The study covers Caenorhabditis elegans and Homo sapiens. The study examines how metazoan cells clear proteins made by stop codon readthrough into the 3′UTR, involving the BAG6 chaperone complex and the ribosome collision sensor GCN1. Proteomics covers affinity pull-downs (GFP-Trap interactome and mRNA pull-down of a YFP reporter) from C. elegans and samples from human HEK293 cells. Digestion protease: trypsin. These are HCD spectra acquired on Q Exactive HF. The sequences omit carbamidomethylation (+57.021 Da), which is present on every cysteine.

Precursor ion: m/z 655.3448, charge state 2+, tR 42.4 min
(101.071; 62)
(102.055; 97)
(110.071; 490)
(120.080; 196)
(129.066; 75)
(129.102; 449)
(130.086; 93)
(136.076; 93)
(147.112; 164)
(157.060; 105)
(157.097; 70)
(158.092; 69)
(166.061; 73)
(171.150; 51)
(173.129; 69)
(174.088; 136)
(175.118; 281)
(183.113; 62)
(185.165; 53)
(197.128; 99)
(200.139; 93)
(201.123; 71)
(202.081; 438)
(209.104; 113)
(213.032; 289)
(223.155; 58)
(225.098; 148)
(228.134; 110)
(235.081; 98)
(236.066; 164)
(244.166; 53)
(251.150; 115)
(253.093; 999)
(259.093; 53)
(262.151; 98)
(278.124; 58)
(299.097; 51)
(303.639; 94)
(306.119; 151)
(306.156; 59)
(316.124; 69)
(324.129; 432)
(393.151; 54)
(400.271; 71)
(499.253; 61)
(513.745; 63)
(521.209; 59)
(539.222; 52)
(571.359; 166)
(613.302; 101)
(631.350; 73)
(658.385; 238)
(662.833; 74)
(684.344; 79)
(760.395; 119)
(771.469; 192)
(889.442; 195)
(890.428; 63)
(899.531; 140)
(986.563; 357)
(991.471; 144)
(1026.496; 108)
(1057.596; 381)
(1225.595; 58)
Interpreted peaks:
175.118 y1
262.151 y2
571.359 y5
658.385 y6
771.469 y7
899.531 y8
986.563 y9
1057.596 y10
253.093 b2
324.129 b3
539.222 b5
158.092 y1-NH3
235.081 b2-H2O
306.119 b3-H2O
393.151 b4-H2O
521.209 b5-H2O
225.098 a2
173.129 internal LS-CO
183.113 internal LS-H2O
197.128 internal PV
201.123 internal LS
209.104 internal HA
101.071 Imm-Q
110.071 Imm-H
Assignment: DHASQLSPVLSR
Posterior probability: 99%
Modified residues: none; Molecular formula: C55H92N18O19; Error: -2.7 ppm; Bond coverage: 8 of 11; Protein match: Zinc finger CCCH domain-containing protein 3 (ZC3H3, Q8IXZ2); Location: 402-413; Neutral mass: 1308.675 Da; Residues whose order the peaks leave open: D1-H2, P8-L10